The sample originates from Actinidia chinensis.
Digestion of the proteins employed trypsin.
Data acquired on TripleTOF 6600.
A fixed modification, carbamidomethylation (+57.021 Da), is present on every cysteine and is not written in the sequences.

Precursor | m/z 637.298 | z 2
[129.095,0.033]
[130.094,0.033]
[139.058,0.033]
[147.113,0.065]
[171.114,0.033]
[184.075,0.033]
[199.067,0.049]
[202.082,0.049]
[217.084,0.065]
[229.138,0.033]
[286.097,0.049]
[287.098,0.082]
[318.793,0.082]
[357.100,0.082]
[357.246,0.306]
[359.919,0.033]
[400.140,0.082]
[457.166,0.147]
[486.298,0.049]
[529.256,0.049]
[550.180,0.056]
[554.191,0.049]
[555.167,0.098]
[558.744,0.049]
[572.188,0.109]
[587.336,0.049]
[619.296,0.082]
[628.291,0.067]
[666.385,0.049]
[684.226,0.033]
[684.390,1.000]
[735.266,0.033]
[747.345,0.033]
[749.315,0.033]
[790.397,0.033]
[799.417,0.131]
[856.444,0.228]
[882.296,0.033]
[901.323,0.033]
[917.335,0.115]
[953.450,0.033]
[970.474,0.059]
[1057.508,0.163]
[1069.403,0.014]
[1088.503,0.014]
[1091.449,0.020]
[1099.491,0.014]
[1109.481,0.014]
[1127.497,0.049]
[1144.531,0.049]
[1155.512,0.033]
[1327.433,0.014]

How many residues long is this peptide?
Length: 12 residues.

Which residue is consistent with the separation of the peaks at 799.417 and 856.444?
The gap is 57.027, which matches glycine (G), residue mass 57.021.

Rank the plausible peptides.
  ESSNGDPTEPIK - 99%

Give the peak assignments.
147.113 is y1, 357.246 is y3, 486.298 is y4, 587.336 is y5, 684.390 is y6, 799.417 is y7, 856.444 is y8, 970.474 is y9, 1057.508 is y10, 529.256 is y10^2, 1144.531 is y11, 217.084 is b2, 917.335 is b9, 1127.497 is b11, 666.385 is y6-H2O, 953.450 is y9-NH3, 199.067 is b2-H2O, 286.097 is b3-H2O, 400.140 is b4-H2O, 457.166 is b5-H2O, 572.188 is b6-H2O, 1109.481 is b11-H2O, 1099.491 is a11, 628.291 is precursor-H2O^2, 202.082 is int(SN), 287.098 is int(NGD)